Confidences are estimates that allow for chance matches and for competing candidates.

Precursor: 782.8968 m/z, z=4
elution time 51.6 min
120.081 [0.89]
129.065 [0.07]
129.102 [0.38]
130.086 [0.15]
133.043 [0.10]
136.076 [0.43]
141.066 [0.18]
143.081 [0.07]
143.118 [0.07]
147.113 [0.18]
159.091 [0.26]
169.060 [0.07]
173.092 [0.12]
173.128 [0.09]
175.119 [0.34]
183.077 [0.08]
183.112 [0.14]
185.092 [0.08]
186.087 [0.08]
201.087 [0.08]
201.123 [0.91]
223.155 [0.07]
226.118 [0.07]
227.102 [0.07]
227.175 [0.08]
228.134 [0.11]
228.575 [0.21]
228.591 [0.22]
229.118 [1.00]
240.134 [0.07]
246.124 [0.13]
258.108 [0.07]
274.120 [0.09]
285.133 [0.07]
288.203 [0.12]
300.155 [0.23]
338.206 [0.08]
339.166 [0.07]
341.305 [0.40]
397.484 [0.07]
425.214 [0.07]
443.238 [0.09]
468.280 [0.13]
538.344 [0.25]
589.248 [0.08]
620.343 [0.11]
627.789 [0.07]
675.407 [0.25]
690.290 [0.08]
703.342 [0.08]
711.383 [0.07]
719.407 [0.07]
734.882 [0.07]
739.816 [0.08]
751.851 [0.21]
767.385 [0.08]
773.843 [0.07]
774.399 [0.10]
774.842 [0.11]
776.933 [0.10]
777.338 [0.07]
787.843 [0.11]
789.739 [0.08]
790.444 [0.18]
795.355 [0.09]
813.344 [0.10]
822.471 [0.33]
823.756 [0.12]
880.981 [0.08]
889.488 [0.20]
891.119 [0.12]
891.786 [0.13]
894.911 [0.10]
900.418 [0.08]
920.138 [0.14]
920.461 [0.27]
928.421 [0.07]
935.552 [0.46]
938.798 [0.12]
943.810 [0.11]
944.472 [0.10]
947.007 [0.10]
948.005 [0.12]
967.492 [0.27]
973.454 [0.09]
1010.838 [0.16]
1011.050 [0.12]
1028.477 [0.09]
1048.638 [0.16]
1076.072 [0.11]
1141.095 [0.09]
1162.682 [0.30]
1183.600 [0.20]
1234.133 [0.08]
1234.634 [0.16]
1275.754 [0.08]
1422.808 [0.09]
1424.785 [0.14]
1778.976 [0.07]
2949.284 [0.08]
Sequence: VEAASGFTSEEKDPEEFLNILFHHILR (99%)
Mods: none; Calculated mass: 3127.5615 Da; Share of listed intensity explained: 50%; Bonds covered: 18 of 26; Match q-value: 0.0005; Source protein: Ubiquitin carboxyl-terminal hydrolase CYLD (CYLD, Q9NQC7); Position in protein: 669-695; Protein's organism: Homo sapiens; Measured neutral mass: 3127.558 Da; Stretches of unproven order: V1-E2, G6-F7, S9-E11, P14-F17, H24-I25
Fragment ions:
y1 +R: 175.12
y2 +L: 288.20
y4 +HI: 538.34
y5 +H: 675.41
y5(2+): 338.21
y6 +F: 822.47
y7 +L: 935.55
y7(2+): 468.28
y8 +I: 1048.64
y9 +N: 1162.68
y10 +L: 1275.75
y14(2+): 889.49
y15(2+) +D: 947.01
y16(2+) +K: 1011.05
y19(2+) +SEE: 1183.60
y20(2+) +T: 1234.13
y22(3+) +GF: 891.12
y23(3+) +S: 920.14
y24(3+) +A: 943.81
y25(3+) +A: 967.49
b2 +VE: 229.12
b3 +A: 300.16
y14-NH3(2+): 880.98
a2: 201.12
int. AA: 143.08
int. EA-CO: 173.09
int. EA-H2O: 183.08
int. EA: 201.09
int. PE: 227.10
int. IL: 227.18
int. LN: 228.13
int. FH: 285.13
immonium F: 120.08
y20(2+) iso1: 1234.63

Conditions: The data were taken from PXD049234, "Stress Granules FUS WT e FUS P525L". Origin (species): Homo sapiens. Sample conditions: material: stress granule immunoprecipitate; genotype: FUS wild type; treatment: anti-GFP pull-down (GFP-G3BP1); stress: sodium arsenite 0.5 mM. Digested with trypsin. The instrument was Orbitrap Exploris 480, and the fragmentation method was HCD.